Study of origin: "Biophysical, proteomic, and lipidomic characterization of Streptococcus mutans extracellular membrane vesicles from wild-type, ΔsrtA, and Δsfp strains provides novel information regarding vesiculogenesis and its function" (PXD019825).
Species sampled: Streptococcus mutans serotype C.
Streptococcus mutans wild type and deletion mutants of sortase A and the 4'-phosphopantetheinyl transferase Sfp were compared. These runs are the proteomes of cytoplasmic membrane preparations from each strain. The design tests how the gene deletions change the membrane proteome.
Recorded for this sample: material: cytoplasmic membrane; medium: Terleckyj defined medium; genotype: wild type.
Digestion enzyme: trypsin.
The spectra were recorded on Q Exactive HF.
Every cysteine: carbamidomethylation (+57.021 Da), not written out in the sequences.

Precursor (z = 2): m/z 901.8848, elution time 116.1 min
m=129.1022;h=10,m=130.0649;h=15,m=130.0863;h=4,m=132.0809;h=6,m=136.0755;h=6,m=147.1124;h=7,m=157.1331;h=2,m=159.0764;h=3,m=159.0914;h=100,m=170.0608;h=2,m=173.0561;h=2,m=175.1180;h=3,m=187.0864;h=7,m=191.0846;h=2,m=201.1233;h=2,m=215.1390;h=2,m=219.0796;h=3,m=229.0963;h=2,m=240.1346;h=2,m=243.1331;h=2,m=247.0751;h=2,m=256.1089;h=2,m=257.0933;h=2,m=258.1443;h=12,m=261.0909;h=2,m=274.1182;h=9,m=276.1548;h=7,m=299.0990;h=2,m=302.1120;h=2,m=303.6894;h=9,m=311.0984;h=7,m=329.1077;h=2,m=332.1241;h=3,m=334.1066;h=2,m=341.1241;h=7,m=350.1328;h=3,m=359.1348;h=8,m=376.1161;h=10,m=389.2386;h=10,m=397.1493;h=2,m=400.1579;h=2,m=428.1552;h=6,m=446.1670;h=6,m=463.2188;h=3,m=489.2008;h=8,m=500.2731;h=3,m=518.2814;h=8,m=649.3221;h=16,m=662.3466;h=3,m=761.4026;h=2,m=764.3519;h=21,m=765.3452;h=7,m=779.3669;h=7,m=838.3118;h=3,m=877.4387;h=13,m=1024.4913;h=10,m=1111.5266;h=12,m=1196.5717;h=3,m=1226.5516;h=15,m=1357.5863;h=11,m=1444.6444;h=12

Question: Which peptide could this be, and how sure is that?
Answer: GDWSMDSFIDMEIEK (prob. 99%)

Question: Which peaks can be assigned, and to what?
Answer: 159.0914 -> immonium W; 764.3519 -> y6; 649.3221 -> y5; 1226.5516 -> y10; 877.4387 -> y7; 1444.6444 -> y12; 1111.5266 -> y9; 258.1443 -> y2-H2O; 1357.5863 -> y11; 129.1022 -> y1-H2O; 389.2386 -> y3; 1024.4913 -> y8; 376.1161 -> internal DME; 274.1182 -> internal WS; 359.1348 -> b3; 518.2814 -> y4; 489.2008 -> internal IDME; 341.1241 -> b3-H2O; 147.1124 -> y1; 276.1548 -> y2; 446.1670 -> b4; 428.1552 -> b4-H2O; 130.0863 -> y1-NH3; 332.1241 -> internal DSF-H2O; 350.1328 -> internal DSF; 219.0796 -> internal SM; 500.2731 -> y4-H2O; 463.2188 -> internal DSFI; 261.0909 -> internal ME; 334.1066 -> internal SMD; 173.0561 -> b2; 256.1089 -> internal WS-H2O; 247.0751 -> internal MD; 215.1390 -> internal EI-CO; 191.0846 -> internal SM-CO; 302.1120 -> internal DW; 243.1331 -> internal EI